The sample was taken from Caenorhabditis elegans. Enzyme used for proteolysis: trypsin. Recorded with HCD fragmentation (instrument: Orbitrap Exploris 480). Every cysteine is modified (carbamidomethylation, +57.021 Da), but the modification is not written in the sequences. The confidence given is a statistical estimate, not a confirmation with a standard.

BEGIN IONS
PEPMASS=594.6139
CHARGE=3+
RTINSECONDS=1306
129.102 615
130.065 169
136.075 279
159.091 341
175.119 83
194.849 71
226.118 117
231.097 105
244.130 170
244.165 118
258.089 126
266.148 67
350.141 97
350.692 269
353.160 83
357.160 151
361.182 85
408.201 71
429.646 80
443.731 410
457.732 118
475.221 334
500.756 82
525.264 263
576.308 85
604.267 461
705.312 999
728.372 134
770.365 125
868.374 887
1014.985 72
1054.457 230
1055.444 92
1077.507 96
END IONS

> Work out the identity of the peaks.
imm. Y (136.075) | imm. W (159.091) | y1 (175.119) | b2-H2O (226.118) | TE internal (231.097) | b2 (244.130) | PC internal (258.089) | y6++ (353.160) | PCV internal (357.160) | y3 (361.182) | b7++ (457.732) | y4 (475.221) | y5 (604.267) | y6 (705.312) | b6 (728.372) | y7 (868.374) | y8 (1054.457) | b8 (1077.507)

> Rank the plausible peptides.
#1 DKKPCVWYTENGER (confidence 99%)

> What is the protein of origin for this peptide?
Eukaryotic translation initiation factor 3 subunit I (eif-3.I, Q965S8), residues 31 to 44.